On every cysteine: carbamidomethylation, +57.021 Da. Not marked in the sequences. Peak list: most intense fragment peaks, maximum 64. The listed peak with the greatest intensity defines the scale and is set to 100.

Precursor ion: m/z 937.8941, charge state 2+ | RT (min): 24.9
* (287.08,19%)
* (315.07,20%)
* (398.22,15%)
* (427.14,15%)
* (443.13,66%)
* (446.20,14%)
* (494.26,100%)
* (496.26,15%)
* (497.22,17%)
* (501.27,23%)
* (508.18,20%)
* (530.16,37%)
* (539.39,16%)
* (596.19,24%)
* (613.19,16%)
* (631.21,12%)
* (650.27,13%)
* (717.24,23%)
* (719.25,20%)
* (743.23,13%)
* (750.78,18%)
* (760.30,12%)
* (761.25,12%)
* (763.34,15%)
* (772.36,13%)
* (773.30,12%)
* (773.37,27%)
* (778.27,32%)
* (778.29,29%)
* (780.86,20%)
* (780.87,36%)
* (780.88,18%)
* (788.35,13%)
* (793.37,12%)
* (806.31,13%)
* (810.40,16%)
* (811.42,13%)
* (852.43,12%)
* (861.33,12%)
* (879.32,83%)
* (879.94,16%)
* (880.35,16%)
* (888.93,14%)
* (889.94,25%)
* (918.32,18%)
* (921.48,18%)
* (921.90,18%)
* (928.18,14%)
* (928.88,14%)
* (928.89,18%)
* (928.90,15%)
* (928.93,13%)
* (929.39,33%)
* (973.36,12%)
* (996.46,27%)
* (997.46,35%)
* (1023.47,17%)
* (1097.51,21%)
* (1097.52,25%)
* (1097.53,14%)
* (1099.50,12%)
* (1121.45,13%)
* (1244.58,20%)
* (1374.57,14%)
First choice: AY[+79.9663]QSTFTGETNTPYSK (very strong)
Chemical formula: C79H116N19O32P
Precursor error: -1.9 ppm
Share of listed intensity explained: 45%
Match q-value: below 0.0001
From protein: Histone-lysine N-methyltransferase 2D (KMT2D, O14686)
Protein positions: 5363-5378
Organism: Homo sapiens
Observed mass: 1873.774 Da
Labelled peaks: y4 494.26, y7 +TNT 810.40, y9 +GE 996.46, y10 +T 1097.51, y11 +F 1244.58, y14++ +QST 780.86, b2 +AY[+79.9663] 315.07, b3 +Q 443.13, b4 +S 530.16, b5 +T 631.21, b6 +F 778.27, b7 +T 879.32, y7-NH3 793.37, y14-NH3++ 772.36, b5-H2O 613.19, b6-NH3 761.25, b7-H2O 861.33, b8-H2O 918.32, a2 287.08, p-H2O++ 928.89, p-NH3++ 929.39

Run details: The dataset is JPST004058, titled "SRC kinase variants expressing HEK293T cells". The sample was prepared from Homo sapiens. Conditions of this sample: strain: HEK293T; material: cell lysate; extract: TiO2 phosphopeptide enrichment. The digesting enzyme was trypsin.